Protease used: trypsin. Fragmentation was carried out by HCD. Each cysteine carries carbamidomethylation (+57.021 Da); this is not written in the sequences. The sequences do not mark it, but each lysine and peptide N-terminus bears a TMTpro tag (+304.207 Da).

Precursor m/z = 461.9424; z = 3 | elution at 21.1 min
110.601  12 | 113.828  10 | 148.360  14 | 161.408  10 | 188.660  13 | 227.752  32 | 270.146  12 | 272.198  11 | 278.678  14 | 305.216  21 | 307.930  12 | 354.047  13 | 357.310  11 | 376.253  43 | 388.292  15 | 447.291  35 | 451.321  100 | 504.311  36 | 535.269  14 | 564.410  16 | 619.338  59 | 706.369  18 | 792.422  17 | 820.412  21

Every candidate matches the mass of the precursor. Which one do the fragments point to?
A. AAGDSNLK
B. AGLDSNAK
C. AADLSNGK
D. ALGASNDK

A fits best.

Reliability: 0.99
Labelled peaks:
mz,ion
305.216,tag ion
376.253,b1
447.291,b2
451.321,y1
504.311,b3
564.410,y2
619.338,b4
706.369,b5
792.422,a6
820.412,b6